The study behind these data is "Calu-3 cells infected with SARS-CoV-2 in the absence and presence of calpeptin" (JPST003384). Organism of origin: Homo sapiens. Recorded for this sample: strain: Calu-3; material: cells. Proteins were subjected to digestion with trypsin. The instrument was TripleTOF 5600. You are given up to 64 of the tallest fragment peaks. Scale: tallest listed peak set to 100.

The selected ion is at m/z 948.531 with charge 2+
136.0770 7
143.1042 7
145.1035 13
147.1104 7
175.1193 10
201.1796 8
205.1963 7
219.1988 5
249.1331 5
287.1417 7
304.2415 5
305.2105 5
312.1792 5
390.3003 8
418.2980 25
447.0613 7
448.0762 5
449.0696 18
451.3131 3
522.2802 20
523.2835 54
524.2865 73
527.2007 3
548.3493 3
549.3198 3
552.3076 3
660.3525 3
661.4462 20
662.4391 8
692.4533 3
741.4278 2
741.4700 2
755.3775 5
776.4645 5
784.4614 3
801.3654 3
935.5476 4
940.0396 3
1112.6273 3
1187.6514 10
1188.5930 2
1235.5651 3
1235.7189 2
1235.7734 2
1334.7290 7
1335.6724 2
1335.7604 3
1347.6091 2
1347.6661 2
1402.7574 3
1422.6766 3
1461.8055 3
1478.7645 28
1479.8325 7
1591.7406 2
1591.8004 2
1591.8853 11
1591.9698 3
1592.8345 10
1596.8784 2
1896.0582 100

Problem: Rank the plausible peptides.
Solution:
#1 (itraq8)-IGSFGPQEDLLFLR, 99%

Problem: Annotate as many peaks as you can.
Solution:
1896.0582	precursor
1478.7645	y13
418.2980	b1
661.4462	y5
1187.6514	y10
175.1193	y1
390.3003	a1
1334.7290	y11
776.4645	y6
548.3493	y4
1112.6273	y9-18
1461.8055	b11
1591.8004	b12-17

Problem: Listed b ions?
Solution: b1 and b11.

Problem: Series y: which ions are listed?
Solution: y1, y4, y5, y6, y10, y11 and y13.

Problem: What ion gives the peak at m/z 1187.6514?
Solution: It is y10 at m/z 1187.6514: the last 10 residues (GPQEDLLFLR), charge 1+.

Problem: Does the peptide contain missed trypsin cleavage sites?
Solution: None.